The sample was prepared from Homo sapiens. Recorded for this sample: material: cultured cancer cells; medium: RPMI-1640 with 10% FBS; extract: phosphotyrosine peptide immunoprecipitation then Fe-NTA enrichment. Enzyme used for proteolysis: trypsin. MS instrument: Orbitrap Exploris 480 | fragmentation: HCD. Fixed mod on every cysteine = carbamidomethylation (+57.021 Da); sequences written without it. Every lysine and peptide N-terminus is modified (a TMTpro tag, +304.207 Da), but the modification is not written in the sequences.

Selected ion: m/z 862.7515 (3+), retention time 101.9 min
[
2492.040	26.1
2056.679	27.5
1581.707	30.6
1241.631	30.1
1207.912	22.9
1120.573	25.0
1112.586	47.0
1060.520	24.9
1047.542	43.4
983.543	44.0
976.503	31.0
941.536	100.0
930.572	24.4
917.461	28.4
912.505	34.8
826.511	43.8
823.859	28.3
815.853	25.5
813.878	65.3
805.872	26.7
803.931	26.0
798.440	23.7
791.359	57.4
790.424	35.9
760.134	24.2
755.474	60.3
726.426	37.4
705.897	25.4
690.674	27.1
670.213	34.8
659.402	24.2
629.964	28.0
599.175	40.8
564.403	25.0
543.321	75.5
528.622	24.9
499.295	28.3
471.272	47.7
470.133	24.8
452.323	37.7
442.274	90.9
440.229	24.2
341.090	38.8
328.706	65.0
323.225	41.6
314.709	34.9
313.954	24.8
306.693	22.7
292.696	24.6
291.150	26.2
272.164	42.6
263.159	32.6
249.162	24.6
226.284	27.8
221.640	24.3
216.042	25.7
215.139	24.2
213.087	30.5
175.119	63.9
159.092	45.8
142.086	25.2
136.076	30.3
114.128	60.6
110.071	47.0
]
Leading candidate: HTLVADPY[+79.9663]EEAWNQM[+15.9949]LLR
Chance of being right: 0.99
Modified residues: phosphorylation on Y8 and oxidation on M15; Monoisotopic mass: 2585.2310 Da; Intensity explained: 54%; Protein match: Sodium/hydrogen exchanger 1 (SLC9A1, P19634); Organism: Homo sapiens; Neutral mass: 2585.233 Da; Order not shown by the fragments: P7-E10, N13-L17
Labelled peaks: y_1 175.12, y_6 790.42, y_7 976.50, y_8 1047.54, b_1 442.27, b_1++ 221.64, b_2 543.32, b_2++ 272.16, b_3++ 328.71, b_4 755.47, b_5 826.51, b_6 941.54, b_6++ 471.27, b_11++ 805.87, y_6-CH4SO 726.43, y_7-CH4SO 912.51, y_8-CH4SO 983.54, y_9-CH4SO 1112.59, y_10-CH4SO 1241.63, y_12-CH4SO 1581.71, b_2-H2O++ 263.16, int(PY[+79.9663]E) 470.13, int(PY[+79.9663]EE) 599.18, int(PY[+79.9663]EEA) 670.21, imm(H) 110.07, imm(Y) 136.08, imm(W) 159.09, imm(Y(ph)) 216.04